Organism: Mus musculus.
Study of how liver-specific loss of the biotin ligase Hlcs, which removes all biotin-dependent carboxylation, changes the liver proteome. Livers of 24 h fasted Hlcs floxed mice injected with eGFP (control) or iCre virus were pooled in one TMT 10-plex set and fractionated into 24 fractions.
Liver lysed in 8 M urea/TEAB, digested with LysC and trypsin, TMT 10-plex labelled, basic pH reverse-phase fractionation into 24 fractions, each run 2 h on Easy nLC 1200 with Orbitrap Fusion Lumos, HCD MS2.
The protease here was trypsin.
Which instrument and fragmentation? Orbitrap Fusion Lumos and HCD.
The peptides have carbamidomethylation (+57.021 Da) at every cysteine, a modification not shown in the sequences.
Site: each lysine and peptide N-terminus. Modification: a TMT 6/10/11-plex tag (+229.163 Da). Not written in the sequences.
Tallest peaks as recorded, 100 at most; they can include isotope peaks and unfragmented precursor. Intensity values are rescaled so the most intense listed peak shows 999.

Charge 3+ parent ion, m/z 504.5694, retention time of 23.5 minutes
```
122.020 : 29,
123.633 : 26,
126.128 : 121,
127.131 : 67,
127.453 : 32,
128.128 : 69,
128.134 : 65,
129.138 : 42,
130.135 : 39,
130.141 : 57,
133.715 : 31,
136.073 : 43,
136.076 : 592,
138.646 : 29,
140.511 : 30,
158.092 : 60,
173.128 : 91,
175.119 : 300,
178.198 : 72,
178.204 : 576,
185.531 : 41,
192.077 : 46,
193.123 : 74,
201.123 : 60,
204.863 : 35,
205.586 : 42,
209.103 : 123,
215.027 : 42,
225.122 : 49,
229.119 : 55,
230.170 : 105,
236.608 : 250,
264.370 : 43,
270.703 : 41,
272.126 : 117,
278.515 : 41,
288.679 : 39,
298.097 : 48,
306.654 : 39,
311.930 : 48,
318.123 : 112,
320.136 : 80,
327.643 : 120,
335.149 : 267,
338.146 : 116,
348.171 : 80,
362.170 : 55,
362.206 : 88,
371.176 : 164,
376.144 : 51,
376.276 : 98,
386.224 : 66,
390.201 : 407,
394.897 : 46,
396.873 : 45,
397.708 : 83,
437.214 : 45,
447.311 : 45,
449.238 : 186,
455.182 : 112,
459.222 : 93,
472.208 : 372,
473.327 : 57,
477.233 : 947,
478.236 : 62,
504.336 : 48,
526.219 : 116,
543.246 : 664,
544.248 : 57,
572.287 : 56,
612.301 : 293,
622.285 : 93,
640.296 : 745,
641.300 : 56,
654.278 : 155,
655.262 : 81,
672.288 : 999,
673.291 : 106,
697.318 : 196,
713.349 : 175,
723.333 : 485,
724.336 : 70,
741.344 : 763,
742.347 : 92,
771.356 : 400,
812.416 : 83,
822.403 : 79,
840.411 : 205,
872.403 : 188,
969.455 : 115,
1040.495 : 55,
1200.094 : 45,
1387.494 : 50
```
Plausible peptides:
1. CSYTVEAHCR	0.99
Mods: only the fixed ones
Mass error: +0.3 ppm
Backbone bonds with an ion: 9 of 9
Precursor neutral mass: 1510.686 Da
Order taken from the database: none
Annotated peaks: 126.128 = reporter ion, 127.131 = reporter ion, 128.128 = reporter ion, 128.134 = reporter ion, 129.138 = reporter ion, 130.135 = reporter ion, 130.141 = reporter ion, 136.076 = imm(Y), 158.092 = y1-NH3, 173.128 = internal-TV-CO, 175.119 = y1, 201.123 = internal-TV, 209.103 = internal-AH, 229.119 = internal-VE, 230.170 = whole tag, 236.608 = y3^2, 272.126 = y4^2, 298.097 = internal-HC, 318.123 = y2-NH3, 320.136 = internal-EAH-H2O, 327.643 = y5-H2O^2, 335.149 = y2, 338.146 = internal-EAH, 362.206 = a1, 390.201 = b1, 437.214 = internal-VEAH, 449.238 = a2, 455.182 = y3-NH3, 459.222 = b2-H2O, 472.208 = y3, 477.233 = b2, 478.236 = b2+i, 526.219 = y4-NH3, 543.246 = y4, 544.248 = y4+i, 612.301 = a3, 622.285 = b3-H2O, 640.296 = b3, 641.300 = b3+i, 654.278 = y5-H2O, 655.262 = y5-NH3, 672.288 = y5, 673.291 = y5+i, 713.349 = a4, 723.333 = b4-H2O, 724.336 = b4-H2O+i, 741.344 = b4, 742.347 = b4+i, 771.356 = y6, 812.416 = a5, 822.403 = b5-H2O, 840.411 = b5, 872.403 = y7, 969.455 = b6, 1040.495 = b7